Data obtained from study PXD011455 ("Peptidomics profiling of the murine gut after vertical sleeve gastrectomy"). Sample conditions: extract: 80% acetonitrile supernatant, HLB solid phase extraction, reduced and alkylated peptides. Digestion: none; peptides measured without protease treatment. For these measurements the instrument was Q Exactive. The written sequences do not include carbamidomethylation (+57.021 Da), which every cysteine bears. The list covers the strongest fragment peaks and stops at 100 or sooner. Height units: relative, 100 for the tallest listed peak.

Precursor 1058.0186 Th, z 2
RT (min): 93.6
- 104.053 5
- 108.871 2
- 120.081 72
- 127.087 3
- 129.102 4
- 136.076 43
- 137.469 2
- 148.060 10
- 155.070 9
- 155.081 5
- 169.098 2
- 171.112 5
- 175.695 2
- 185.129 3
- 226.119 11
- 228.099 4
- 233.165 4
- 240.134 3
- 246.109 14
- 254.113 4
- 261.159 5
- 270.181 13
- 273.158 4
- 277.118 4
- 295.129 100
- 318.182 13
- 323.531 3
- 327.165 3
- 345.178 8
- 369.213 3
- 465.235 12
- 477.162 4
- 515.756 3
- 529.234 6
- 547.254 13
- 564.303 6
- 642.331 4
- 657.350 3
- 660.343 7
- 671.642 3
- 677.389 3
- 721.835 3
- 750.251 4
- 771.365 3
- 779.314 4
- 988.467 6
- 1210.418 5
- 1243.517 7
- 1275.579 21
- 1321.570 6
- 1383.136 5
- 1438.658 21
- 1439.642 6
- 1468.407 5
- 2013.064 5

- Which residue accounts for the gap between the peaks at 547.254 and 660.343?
  The match is leucine or isoleucine (L/I): gap 113.089, residue mass 113.084.

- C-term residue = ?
  Glutamate, written E.

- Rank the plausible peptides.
  SSAVMALQEASEAYLVGLFE (99%)

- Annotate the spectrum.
  y2+ 295.129 | imm(F) 120.081 | imm(Y) 136.076 | b13+ 1275.579 | b14+ 1438.658 | b3+ 246.109 | b6+ 547.254 | int. LVG 270.181 | int. GLF 318.182 | y4+ 465.235 | y1+ 148.060 | b4+ 345.178 | b7+ 660.343 | b10+ 988.467 | y5+ 564.303 | int. AV 171.112 | int. LF 261.159 | imm(M) 104.053 | b7-H2O+ 642.331 | int. LF-CO 233.165 | y2-H2O+ 277.118 | b3-H2O+ 228.099 | y6+ 677.389 | b8-NH3+ 771.365 | b4-H2O+ 327.165 | int. AL 185.129

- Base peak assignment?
  The m/z 295.129 peak is y2+, meaning the last 2 residues (FE), charge 1+.

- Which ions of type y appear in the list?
  y1, y2, y4, y5 and y6.

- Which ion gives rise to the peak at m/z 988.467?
  m/z 988.467 is assigned as b10+, that is, the first 10 residues (SSAVMALQEA), charge 1+.

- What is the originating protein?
  Histone H3.2 (H3c2, P84228), residues 87 to 106 (not unique: other genes encoding it, 2).